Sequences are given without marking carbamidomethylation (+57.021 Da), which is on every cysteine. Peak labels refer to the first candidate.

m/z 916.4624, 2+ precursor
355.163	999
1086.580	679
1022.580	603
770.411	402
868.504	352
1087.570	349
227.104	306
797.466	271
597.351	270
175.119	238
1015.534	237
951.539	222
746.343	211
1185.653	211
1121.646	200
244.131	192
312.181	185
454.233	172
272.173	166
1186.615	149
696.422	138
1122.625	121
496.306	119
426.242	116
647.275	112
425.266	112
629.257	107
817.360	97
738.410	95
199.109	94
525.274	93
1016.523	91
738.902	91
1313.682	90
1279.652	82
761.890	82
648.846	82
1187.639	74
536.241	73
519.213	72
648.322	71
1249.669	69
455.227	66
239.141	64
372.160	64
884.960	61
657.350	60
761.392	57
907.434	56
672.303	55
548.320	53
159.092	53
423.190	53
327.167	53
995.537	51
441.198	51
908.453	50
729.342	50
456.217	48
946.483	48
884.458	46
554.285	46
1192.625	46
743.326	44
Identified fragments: 175.119 y1 +R, 312.181 y2 +H, 425.266 y3 +L, 496.306 y4 +A, 597.351 y5 +T, 696.422 y6 +V, 797.466 y7 +T, 868.504 y8 +A, 1015.534 y9 +M[+15.9949], 1086.580 y10 +A, 1185.653 y11 +V, 1313.682 y12 +Q, 657.350 y12(2+), 770.411 y14(2+) +PE, 519.213 b4, 647.275 b5 +Q, 746.343 b6 +V, 817.360 b7 +A, 426.242 y8-17(2+), 951.539 y9-64, 1022.580 y10-64, 1121.646 y11-64, 648.846 y12-17(2+), 738.410 y14-64(2+), 761.392 y14-18(2+), 761.890 y14-17(2+), 372.160 b3-18, 629.257 b5-18, 884.458 p-64(2+), 907.434 p-18(2+), 199.109 int TP, 227.104 int PE, 355.163 int PEQ, 454.233 int PEQV, 525.274 int PEQVA, 672.303 int PEQVAM[+15.9949], 884.960 p-64(2+) 13C
Interpretation: [+27.9949]-YTPEQVAM[+15.9949]ATVTALHR 85%; or other 15%
PTMs: formylation on the N-terminus and oxidation on M8
Precursor mass error: +9.2 ppm
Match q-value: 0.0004
From protein: Fructose-bisphosphate aldolase B (ALDOB, P05062)
Position in protein: 244-259
Measured neutral mass: 1830.910 Da

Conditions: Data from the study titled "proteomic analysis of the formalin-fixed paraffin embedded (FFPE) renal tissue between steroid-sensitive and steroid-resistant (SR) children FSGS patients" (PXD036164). The sample comes from Homo sapiens. Recorded for this sample: material: kidney biopsy, formalin-fixed paraffin-embedded; clinical group: focal segmental glomerulosclerosis (children). Protein digestion was performed with trypsin. MS/MS on Q Exactive HF, fragmentation by HCD.